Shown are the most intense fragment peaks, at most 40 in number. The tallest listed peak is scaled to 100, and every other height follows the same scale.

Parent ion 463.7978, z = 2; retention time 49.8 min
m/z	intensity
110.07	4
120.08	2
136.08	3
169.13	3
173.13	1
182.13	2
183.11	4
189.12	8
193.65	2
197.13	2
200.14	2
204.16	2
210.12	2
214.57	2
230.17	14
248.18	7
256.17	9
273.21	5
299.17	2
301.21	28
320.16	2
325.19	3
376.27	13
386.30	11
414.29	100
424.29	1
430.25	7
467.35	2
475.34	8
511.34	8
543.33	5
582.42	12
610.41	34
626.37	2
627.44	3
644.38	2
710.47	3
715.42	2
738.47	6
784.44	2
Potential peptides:
* [TMT6plex]-AIPVQVA, 95%
Modifications: a TMT 6/10/11-plex tag on the N-terminus | Elemental formula: C40[13C]4H76N9[15N]O11 | Error: +1.2 ppm | Explained intensity: 72% | Bond coverage: 5 of 6 | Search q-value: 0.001 | Measured neutral mass: 925.581 Da
Explained peaks:
b2 414.29
b4 610.41
b1 301.21
tag ion 230.17
a4 582.42
a2 386.30
y2 189.12
b3 511.34
b5 738.47
a1 273.21
a5 710.47
PV-CO internal 169.13
PVQ internal 325.19
PV internal 197.13
y3-H2O 299.17

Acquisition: The peptides result from digestion with trypsin.